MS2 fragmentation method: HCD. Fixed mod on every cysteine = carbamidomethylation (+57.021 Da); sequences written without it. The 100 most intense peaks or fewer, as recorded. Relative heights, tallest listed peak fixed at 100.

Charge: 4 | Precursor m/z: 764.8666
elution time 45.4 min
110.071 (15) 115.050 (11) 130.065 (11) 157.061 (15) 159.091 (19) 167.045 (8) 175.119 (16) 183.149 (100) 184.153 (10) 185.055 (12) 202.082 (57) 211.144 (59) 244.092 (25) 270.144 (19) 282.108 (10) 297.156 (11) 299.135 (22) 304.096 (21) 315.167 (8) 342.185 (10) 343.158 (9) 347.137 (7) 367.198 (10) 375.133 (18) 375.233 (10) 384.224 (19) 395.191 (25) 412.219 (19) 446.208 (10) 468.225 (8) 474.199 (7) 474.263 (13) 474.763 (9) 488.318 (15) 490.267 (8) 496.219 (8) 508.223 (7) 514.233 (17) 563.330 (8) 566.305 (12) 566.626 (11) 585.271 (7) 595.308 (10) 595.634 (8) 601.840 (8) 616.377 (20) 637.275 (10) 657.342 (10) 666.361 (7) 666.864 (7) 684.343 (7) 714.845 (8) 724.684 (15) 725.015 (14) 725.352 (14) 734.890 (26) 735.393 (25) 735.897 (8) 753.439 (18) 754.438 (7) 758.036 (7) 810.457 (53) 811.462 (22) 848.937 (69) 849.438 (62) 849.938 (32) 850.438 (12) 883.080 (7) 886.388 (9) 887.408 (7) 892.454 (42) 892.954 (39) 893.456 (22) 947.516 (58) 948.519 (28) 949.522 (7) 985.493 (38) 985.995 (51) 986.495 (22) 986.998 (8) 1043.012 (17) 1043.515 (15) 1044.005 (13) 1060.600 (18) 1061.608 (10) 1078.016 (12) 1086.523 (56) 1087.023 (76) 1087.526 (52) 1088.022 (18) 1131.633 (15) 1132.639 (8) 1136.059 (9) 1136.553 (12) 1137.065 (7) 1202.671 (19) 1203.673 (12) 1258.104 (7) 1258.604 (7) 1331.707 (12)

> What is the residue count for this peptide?
Length: 28 residues.

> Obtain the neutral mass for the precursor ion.
Subtract 1.00728 from the m/z and multiply the result by 4: 3055.437 Da.

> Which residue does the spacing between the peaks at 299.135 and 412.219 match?
Gap 113.084: leucine or isoleucine (L/I), residue mass 113.084.

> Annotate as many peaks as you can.
110.071: immonium H
159.091: immonium W
175.119: y1
183.149: int. PL-28
184.153: int. PL-28 iso1
185.055: b2-17
202.082: b2
211.144: int. PL
244.092: int. GDA
282.108: b3-17
299.135: b3
304.096: int. MGD
342.185: int. PLM
343.158: int. GDAV
375.133: int. MGDA
375.233: y3
384.224: a4
395.191: b4-17
412.219: b4
474.263: y8^2
474.763: y8^2 iso1
488.318: y4
490.267: y13^3
514.233: int. PLMGD
585.271: int. PLMGDA
595.308: y16^3
601.840: y11^2
616.377: y5
637.275: int. PMHEAA
666.361: y12^2
666.864: y12^2 iso1
724.684: y19^3
725.015: y19^3 iso1
725.352: y19^3 iso2
734.890: y13^2
735.393: y13^2 iso1
735.897: y13^2 iso2
753.439: y6
754.438: y6 iso1
810.457: y7
811.462: y7 iso1
848.937: y15^2
849.438: y15^2 iso1
849.938: y15^2 iso2
850.438: y15^2 iso3
892.454: y16^2
892.954: y16^2 iso1
893.456: y16^2 iso2
947.516: y8
948.519: y8 iso1
949.522: y8 iso2
985.493: y17^2
985.995: y17^2 iso1
986.495: y17^2 iso2
986.998: y17^2 iso3
1043.012: y18^2
1043.515: y18^2 iso1
1060.600: y9
1061.608: y9 iso1
1078.016: y19-17^2
1086.523: y19^2
1087.023: y19^2 iso1
1087.526: y19^2 iso2
1088.022: y19^2 iso3
1131.633: y10
1132.639: y10 iso1
1136.059: y20^2
1136.553: y20^2 iso1
1202.671: y11
1203.673: y11 iso1
1331.707: y12

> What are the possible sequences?
SNPLMGDAVSDWSPMHEAAIHGHQLSLR (0.99)

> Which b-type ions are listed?
b2, b3 and b4.

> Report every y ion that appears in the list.
y1, y3, y4, y5, y6, y7, y8, y9, y10, y11, y12, y13, y15, y16, y17, y18, y19 and y20.

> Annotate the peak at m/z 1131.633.
The peak at m/z 1131.633 is y10: the last 10 residues (AIHGHQLSLR), charge 1+.

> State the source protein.
Ankyrin repeat and SOCS box protein 9 (ASB9, Q96DX5), residues 26 to 53.